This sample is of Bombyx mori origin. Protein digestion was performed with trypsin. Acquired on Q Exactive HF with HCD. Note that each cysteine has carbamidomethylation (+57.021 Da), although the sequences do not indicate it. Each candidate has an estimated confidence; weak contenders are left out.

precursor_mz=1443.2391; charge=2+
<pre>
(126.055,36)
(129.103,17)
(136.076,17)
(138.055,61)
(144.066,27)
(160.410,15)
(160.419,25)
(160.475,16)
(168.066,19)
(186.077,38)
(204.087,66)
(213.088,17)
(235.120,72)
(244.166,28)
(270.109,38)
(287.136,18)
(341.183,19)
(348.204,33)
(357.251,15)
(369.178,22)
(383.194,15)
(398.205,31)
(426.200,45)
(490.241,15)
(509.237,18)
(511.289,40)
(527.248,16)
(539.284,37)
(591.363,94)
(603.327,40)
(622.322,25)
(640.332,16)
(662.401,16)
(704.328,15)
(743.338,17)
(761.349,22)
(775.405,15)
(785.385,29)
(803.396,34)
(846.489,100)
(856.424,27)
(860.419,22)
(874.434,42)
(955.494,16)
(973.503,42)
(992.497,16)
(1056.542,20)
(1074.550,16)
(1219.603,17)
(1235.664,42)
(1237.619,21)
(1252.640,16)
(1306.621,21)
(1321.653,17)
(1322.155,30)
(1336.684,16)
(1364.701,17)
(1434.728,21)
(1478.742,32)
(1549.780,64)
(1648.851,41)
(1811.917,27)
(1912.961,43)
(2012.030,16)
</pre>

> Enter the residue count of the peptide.
28 residues long.

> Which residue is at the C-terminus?
Lysine, K.

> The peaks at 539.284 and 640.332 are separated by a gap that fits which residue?
The two peaks differ by 101.048; this matches threonine (T), residue mass 101.048.

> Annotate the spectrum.
y2+ +PK	244.17
y3+ +I	357.25
y5+ +PH	591.36
y6+ +A	662.40
y8+ +PS	846.49
y12+	1235.66
y13+ +E	1364.70
y14+ +N	1478.74
y15+ +A	1549.78
y16+ +V	1648.85
y17+ +Y	1811.92
y18+ +T	1912.96
y19+ +V	2012.03
b4+	383.19
b6+ +GV	539.28
b7+ +T	640.33
b8+ +Y	803.40
b9+ +A	874.43
b10+ +V	973.50
b11+ +T	1074.55
b12+ +Y	1237.62
b13+ +V	1336.68
b26++	1321.65
y1-H2O+	129.10
b7-H2O+	622.32
b8-H2O+	785.39
b9-H2O+	856.42
b10-H2O+	955.49
b11-H2O+	1056.54
b12-H2O+	1219.60
a6+	511.29
a8+	775.41
precursor-NH3++	1434.73
int(PD)	213.09
int(PH)	235.12
int(GPD)	270.11
int(PHI)	348.20
int(PDGV)	369.18
int(PSAPH)	490.24
int(PSAPHI)	603.33
imm(Y)	136.08
b26++ isotope	1322.16

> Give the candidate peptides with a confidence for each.
IGPDGVTYAVTYVANEGGFQPSAPHIPK, 99%